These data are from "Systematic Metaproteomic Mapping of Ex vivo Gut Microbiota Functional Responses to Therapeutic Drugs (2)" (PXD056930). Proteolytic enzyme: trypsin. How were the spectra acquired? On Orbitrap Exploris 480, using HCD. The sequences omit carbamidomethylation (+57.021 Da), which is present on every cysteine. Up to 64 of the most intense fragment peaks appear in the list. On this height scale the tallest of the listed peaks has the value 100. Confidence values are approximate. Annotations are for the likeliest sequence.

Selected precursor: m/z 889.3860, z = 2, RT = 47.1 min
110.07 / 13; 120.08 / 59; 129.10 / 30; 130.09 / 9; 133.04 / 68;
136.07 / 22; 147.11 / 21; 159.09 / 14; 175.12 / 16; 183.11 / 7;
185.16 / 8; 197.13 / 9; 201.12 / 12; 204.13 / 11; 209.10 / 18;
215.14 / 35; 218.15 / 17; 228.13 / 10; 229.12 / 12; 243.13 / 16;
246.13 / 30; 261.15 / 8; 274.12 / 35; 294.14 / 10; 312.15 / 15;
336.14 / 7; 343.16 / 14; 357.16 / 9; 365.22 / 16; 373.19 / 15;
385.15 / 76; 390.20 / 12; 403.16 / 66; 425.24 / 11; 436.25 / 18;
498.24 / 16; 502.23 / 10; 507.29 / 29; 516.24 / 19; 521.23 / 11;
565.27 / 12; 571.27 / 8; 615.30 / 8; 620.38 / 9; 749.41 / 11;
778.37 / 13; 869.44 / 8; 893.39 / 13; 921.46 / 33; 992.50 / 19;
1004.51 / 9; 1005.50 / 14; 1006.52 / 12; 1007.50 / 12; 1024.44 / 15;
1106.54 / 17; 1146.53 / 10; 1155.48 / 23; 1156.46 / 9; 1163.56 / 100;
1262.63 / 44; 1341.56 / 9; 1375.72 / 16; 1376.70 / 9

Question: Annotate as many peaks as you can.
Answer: y1 +K = 147.11 | y2 +G = 204.13 | y4 +AD = 390.20 | y5 +M = 521.23 | y8 +GSL = 778.37 | y9 +D = 893.39 | y10 +M = 1024.44 | y11 +M = 1155.48 | b3 +MGF = 336.14 | y1-H2O = 129.10 | y1-NH3 = 130.09 | F immonium = 120.08

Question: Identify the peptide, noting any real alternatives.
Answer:
- MGFTSVMMDGSLMADGK: high
Apparently also in the isolation window: EICLVGNAGDEIAAFAK (2+, m/z 889.45): y2 = 218.15 | b2 = 243.13 | y3 = 365.22 | b3 = 403.16 | y4 = 436.25 | y5 = 507.29 | b4 = 516.24 | y7 = 749.41 | y9 = 921.46 | y10 = 992.50 | y11 = 1106.54 | y12 = 1163.56 | y13 = 1262.63 | y14 = 1375.72